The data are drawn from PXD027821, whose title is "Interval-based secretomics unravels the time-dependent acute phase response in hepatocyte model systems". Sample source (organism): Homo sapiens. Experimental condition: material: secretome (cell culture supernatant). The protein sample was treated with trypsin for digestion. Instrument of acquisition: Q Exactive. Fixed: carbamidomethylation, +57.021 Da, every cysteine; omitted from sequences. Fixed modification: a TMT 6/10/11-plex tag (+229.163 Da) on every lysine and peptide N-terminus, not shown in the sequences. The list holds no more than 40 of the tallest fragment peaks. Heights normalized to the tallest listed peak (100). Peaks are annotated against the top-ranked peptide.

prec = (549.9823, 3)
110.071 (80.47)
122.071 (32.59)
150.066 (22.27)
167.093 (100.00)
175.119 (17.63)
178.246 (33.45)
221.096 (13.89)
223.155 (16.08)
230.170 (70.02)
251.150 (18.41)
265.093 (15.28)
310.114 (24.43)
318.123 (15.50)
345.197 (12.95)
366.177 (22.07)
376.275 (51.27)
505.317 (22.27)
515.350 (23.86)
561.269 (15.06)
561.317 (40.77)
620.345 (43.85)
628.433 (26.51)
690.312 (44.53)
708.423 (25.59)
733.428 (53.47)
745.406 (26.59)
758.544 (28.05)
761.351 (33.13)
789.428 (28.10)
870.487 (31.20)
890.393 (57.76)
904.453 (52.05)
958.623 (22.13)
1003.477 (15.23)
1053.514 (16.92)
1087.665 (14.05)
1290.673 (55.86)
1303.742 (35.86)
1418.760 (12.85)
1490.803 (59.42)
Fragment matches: 376.275 is y1 +K, 758.544 is y4 +IIR, 958.623 is y6 +AE, 1087.665 is y7 +E, 1303.742 is y9 +SE, 345.197 is b1 +D, 561.269 is b3 +SE, 690.312 is b4 +E, 761.351 is b5 +A, 890.393 is b6 +E, 1003.477 is b7 +I, 515.350 is y2-NH3, 628.433 is y3-NH3, 230.170 is cleaved tag
Shortlist:
1. DSEEAEIIRK | confident
Chemical formula: C65[13C]8H124N16[15N]2O24 | Mass error: +0.3 ppm | Bond coverage: 7 of 9 | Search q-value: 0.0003 | Protein: Poly [ADP-ribose] polymerase 1 (PARP1, P09874) | Measured neutral mass: 1646.925 Da | Order not fixed by the main ion series: S2-E3, I8-R9